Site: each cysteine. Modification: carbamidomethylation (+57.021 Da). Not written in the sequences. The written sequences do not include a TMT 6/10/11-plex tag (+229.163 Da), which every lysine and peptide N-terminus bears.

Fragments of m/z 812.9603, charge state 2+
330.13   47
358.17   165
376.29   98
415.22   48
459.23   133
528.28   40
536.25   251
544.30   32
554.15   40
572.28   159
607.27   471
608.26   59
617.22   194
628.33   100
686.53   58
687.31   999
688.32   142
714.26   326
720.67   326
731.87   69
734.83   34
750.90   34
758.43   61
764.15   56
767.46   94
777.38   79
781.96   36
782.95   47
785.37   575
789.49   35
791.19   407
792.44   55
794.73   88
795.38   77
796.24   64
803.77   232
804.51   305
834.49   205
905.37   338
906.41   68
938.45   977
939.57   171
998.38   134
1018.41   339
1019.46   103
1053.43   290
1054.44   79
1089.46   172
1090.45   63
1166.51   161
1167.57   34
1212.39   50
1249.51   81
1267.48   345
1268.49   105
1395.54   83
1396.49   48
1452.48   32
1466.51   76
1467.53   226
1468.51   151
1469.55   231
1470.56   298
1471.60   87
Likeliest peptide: QTLDFAIACK
Estimated confidence: 99%
Could also be: none
Mass error: +0.0 ppm
Explained intensity: 65%
Bonds covered: 9 of 9
Protein match: Protein SNQ2 (SNQ2, P32568)
Measured neutral mass: 1623.906 Da
Order not shown by the fragments: none
Peak assignments:
330.13 a_1+
358.17 b_1+
376.29 y_1+
459.23 b_2+
536.25 y_2+
544.30 a_3+
554.15 b_3-H2O+
572.28 b_3+
607.27 y_3+
608.26 y_3+ iso1
687.31 b_4+
688.32 b_4+ iso1
720.67 y_4+
791.19 y_5+
803.77 p-H2O++
834.49 b_5+
905.37 b_6+
906.41 b_6+ iso1
938.45 y_6+
939.57 y_6+ iso1
1018.41 b_7+
1019.46 b_7+ iso1
1053.43 y_7+
1054.44 y_7+ iso1
1089.46 b_8+
1090.45 b_8+ iso1
1166.51 y_8+
1167.57 y_8+ iso1
1249.51 b_9+
1267.48 y_9+
1268.49 y_9+ iso1

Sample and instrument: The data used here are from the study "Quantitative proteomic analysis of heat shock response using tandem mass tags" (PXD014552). Organism of origin: Saccharomyces cerevisiae. Conditions of this sample: run type: fraction series; method: TMT 2-plex, multinotch SPS-MS3, Orbitrap Fusion; fraction: fraction 1. Low-resolution MS/MS; allow 0.5 m/z on fragment masses.